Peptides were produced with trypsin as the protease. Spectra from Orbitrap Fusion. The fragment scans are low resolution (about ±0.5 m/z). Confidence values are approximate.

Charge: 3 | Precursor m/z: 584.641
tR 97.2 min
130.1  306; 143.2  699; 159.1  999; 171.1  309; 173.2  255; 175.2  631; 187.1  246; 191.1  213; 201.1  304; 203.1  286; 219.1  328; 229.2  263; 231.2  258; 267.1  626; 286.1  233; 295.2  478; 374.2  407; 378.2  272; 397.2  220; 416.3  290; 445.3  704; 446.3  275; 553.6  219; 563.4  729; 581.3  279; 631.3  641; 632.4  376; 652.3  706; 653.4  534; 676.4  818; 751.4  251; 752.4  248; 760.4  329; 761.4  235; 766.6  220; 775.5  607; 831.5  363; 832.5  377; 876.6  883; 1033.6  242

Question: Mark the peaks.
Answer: 143.2 -> a2, 159.1 -> imm(W), 171.1 -> b2, 175.2 -> y1, 286.1 -> y2-NH3, 374.2 -> y3, 416.3 -> y7++, 445.3 -> y4, 446.3 -> y4 M+1, 631.3 -> y5, 751.4 -> b8, 760.4 -> y6, 831.5 -> y7

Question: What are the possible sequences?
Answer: AVPPDSIAAVAEWAAQR (almost certain, 99%)

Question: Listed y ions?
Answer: y1, y3, y4, y5, y6 and y7.

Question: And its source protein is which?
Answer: Formiminoglutamate deiminase (hutF, A0QRN5), residues 205 to 221.